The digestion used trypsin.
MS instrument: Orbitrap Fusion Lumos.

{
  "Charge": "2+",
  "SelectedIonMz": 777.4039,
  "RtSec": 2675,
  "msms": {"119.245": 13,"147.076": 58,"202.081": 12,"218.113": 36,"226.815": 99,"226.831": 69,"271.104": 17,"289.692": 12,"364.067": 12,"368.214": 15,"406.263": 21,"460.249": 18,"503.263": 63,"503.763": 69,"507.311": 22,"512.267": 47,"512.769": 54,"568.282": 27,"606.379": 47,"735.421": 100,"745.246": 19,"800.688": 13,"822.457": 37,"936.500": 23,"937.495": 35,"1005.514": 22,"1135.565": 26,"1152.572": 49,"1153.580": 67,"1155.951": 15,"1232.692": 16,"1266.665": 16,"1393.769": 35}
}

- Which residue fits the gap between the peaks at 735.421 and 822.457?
  Spacing 87.036 -> serine (S), residue mass 87.032.

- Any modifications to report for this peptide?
  Yes. The peptide carries the following: a TMTpro tag on the N-terminus.

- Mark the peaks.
  147.076 = y1 +Q, 218.113 = y2 +A, 406.263 = b1 +(tmtpro)-T, 507.311 = b2 +T, 606.379 = b3 +V, 735.421 = b4 +E, 822.457 = b5 +S, 936.500 = b6 +N, 1152.572 = b8 +SE, 1005.514 = b7-H2O, 1153.580 = b8 13C

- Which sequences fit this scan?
  (tmtpro)-TTVESNSELAAQ
Chance of being right: 99%

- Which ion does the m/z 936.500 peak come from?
  The peak at m/z 936.500 belongs to b6, i.e. the first 6 residues (TTVESN), charge 1+.

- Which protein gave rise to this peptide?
  Uncharacterized protein (Bd0161, Q6MRC7), residues 450 to 461.

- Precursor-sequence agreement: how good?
  Calc. m/z 777.4025, error +1.8 ppm.

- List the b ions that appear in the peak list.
  b1, b2, b3, b4, b5, b6 and b8.